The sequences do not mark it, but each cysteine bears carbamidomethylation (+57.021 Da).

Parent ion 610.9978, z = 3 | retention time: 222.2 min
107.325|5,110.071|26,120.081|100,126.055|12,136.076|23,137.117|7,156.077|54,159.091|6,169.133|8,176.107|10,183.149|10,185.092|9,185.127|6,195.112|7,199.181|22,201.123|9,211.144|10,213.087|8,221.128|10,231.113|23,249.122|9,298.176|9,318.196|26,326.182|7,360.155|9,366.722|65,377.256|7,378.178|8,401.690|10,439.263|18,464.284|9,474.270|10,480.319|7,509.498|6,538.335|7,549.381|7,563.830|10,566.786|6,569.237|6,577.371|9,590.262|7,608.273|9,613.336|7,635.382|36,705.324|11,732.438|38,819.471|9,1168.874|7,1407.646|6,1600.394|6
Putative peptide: FTFPDPPPLSPPVLGLH
How sure: 0.99
Lower-ranked matches: none close
Molecular formula: C90H131N19O22
Intensity explained: 76%
Cleavages seen: 10 of 16
Protein match: ATP-binding cassette sub-family F member 1 (ABCF1, Q8NE71)
Protein positions: 612-628
Precursor neutral mass: 1829.972 Da
Order not shown by the fragments: F1-T2, F3-D5, P7-L9, G15-L16
Assignments:
immonium H	110.071
immonium F	120.081
y1	156.077
int. PL-CO	183.149
int. SP	185.092
int. PP	195.112
int. LS	201.123
int. PL	211.144
int. PD	213.087
a2	221.128
b2-H2O	231.113
b2	249.122
int. PLS	298.176
y6 2+	318.196
y3	326.182
int. FPD	360.155
y7 2+	366.722
b3-H2O	378.178
y4	439.263
int. PPVLG	464.284
int. PVLGL	480.319
y5	538.335
y11 2+	563.830
int. PPVLGL	577.371
b5-H2O	590.262
b5	608.273
y6	635.382
b6	705.324
y7	732.438
y8	819.471

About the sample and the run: This sample is of Homo sapiens origin. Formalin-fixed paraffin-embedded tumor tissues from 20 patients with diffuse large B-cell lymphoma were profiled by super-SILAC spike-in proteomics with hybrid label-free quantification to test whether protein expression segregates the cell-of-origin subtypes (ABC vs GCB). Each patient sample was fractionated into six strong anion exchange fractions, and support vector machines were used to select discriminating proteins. Sample conditions: material: formalin-fixed paraffin-embedded tumor tissue; clinical group: diffuse large B-cell lymphoma; mixed: patient tumor and super-SILAC cell line standard; extract: tryptic peptides, strong anion exchange fractionation. The fragments were produced by HCD.